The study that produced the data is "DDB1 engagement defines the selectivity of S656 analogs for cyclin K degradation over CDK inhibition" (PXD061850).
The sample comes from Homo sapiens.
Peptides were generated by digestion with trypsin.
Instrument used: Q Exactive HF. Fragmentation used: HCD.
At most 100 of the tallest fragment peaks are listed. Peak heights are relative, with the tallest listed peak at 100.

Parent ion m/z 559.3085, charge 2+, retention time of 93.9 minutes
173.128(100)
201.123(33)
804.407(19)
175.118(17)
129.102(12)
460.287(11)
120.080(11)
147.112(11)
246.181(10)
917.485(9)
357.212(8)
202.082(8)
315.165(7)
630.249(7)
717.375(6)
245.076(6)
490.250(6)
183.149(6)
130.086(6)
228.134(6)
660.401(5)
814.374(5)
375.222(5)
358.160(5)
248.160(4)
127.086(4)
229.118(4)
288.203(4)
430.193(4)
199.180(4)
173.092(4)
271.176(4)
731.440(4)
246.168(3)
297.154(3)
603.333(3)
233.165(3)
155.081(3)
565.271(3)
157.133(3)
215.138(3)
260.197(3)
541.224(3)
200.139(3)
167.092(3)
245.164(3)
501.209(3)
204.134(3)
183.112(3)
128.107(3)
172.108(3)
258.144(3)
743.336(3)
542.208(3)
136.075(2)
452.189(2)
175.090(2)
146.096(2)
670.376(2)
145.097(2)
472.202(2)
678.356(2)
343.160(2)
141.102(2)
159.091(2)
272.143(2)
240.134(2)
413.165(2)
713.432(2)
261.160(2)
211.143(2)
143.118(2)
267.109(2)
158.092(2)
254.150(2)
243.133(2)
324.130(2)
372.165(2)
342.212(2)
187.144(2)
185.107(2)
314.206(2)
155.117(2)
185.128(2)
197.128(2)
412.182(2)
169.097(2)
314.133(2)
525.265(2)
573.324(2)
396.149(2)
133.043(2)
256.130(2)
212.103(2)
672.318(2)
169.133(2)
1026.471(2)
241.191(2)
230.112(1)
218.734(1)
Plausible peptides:
1) SLLSNLDEVK (almost certain, 99%)
Elemental formula: C48H84N12O18 | Mass error: -0.2 ppm | Bonds covered: 8 of 9 | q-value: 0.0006 | Species: Homo sapiens
Annotated peaks: 129.102 (y1-18) | 130.086 (y1-17) | 147.112 (y1) | 173.128 (a2) | 183.112 (b2-18) | 200.139 (internal-NL-28) | 201.123 (b2) | 202.082 (internal-SN) | 228.134 (internal-NL) | 229.118 (internal-LD) | 245.076 (internal-DE) | 246.181 (y2) | 297.154 (internal-LSN-18) | 314.206 (b3) | 315.165 (internal-LSN) | 343.160 (internal-NLD) | 357.212 (y3-18) | 358.160 (internal-LDE) | 375.222 (y3) | 430.193 (internal-SNLD) | 472.202 (internal-NLDE) | 490.250 (y4) | 603.333 (y5) | 717.375 (y6) | 804.407 (y7) | 917.485 (y8)
Probably co-isolated: FSHEEIAMATVTALR (3+), giving 175.118 (y1) | 288.203 (y2) | 372.165 (b3) | 460.287 (y4) | 501.209 (b4) | 630.249 (b5) | 660.401 (y6) | 731.440 (y7) | 743.336 (b6) | 814.374 (b7)